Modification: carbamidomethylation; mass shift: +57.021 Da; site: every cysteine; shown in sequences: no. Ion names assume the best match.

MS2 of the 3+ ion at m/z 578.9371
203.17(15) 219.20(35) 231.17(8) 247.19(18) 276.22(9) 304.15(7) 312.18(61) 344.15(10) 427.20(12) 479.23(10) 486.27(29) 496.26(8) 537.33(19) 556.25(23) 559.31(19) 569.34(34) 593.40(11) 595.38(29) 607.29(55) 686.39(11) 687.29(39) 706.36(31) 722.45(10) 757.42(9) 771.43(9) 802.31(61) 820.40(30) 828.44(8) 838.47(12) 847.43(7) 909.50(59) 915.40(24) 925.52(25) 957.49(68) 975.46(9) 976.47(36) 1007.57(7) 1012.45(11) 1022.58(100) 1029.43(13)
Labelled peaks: 312.18 y2+; 802.31 y6+; 607.29 b6+; 687.29 y5+; 706.36 b7+; 820.40 b8+; 915.40 y7+; 556.25 y4+; 1029.43 y8+; 427.20 y3+; 479.23 b5+; 344.15 y5++; 304.15 b6++
What it could be:
* (carb)-LAHGGQVNLDMEDHR | secure
Mods: carbamylation on the N-terminus
Formula: C70H111N25O25S
Calculated monoisotopic mass: 1733.7904 Da
Precursor mass error: -0.5 ppm
Matched intensity: 38%
Backbone bonds with an ion: 9 of 14
Taxon: Homo sapiens
Neutral mass: 1733.789 Da

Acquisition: Taxonomy: Homo sapiens. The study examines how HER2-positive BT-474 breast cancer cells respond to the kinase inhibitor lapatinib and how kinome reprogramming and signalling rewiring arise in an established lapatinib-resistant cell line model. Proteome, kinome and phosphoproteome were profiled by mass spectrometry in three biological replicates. Sample details: strain: BT-474; material: cultured breast cancer cells; extract: full proteome, hydrophilic strong anion exchange fractionation; fraction: 14. Protease used: trypsin. Precursors were fragmented using HCD.